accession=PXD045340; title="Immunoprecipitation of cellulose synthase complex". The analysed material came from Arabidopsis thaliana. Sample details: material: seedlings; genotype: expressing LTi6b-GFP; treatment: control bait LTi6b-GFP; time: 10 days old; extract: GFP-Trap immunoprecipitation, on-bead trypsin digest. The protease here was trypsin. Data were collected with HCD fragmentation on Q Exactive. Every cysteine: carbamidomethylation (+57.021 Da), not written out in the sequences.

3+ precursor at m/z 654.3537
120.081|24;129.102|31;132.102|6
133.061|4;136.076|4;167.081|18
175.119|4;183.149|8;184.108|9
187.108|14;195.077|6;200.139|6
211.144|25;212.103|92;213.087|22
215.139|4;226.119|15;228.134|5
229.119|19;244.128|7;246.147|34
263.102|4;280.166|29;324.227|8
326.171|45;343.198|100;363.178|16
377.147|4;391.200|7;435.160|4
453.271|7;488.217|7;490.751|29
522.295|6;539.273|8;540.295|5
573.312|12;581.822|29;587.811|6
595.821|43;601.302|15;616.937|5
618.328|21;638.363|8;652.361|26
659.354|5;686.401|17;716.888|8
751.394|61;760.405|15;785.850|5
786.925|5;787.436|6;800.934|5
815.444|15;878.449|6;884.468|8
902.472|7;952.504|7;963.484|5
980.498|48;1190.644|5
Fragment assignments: 132.102 y1 +L | 246.147 y2 +N | 343.198 y3 +P | 573.312 y15 3+ | 244.128 b2 +KD | 391.200 b3 +F | 618.328 b5 +NL | 980.498 b8 +PQH | 490.751 b8 2+ | 539.273 b9 2+ +P | 1190.644 b10 +L | 595.821 b10 2+ | 652.361 b11 2+ +I | 716.888 b12 2+ +E | 760.405 b13 2+ +S | 228.134 y2-H2O | 229.119 y2-NH3 | 326.171 y3-NH3 | 226.119 b2-H2O | 488.217 b4-NH3 | 601.302 b5-NH3 | 963.484 b8-NH3 | 751.394 b13-H2O 2+ | 800.934 b14-H2O 2+ | 952.504 a8 | 183.149 int(LP-CO) | 184.108 int(PN-CO) | 187.108 int(SV) | 211.144 int(LP) | 212.103 int(PN) | 263.102 int(DF) | 324.227 int(PLI) | 363.178 int(PQH) | 377.147 int(DFN) | 453.271 int(PLIE) | 686.401 int(PQHPLI) | 120.081 immonium F
Ranked matches:
1. KDFNLPQHPLIESVPNL, probability 0.99
Mods: none; Elemental formula: C90H141N23O26; Calculated monoisotopic mass: 1960.0418 Da; Explained intensity: 76%; Bonds covered: 12 of 16; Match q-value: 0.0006; Source protein: Small ribosomal subunit protein eS10y (RPS10B, Q9FFS8); Location: 25-41; Measured neutral mass: 1960.039 Da; Peptide ends: one end was not made by the enzyme; Order not fixed by the main ion series: K1-D2, N4-L5, P6-H8